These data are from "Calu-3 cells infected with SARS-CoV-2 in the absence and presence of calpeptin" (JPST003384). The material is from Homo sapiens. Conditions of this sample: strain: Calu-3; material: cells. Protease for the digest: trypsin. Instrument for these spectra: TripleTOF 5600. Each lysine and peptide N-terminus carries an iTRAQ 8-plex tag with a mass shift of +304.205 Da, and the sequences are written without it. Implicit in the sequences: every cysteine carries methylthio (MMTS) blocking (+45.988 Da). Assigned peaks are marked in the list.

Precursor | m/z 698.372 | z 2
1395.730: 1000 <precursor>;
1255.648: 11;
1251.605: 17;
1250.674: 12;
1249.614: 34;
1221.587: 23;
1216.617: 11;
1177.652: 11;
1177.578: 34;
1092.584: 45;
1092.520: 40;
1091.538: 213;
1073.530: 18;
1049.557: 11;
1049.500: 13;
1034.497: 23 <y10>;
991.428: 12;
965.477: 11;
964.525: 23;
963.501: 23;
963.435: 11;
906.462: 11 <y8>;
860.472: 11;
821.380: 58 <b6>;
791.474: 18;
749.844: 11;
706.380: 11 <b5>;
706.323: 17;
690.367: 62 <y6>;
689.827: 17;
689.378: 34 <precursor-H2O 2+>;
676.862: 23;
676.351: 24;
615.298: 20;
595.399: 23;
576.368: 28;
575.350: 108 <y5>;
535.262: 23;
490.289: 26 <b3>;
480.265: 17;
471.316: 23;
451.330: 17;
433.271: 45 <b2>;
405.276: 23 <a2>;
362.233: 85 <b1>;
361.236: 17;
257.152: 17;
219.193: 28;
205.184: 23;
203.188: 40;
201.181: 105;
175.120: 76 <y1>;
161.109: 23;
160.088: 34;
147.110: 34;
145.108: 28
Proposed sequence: GAGTDDSTLVR - very strong
Mods: only the fixed ones; Theoretical neutral mass: 1394.7308 Da; Share of listed intensity explained: 57%; Bond coverage: 6 of 10; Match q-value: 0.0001; Source protein: Annexin A7 (ANXA7, P20073); Residues: 431-441; Species: Homo sapiens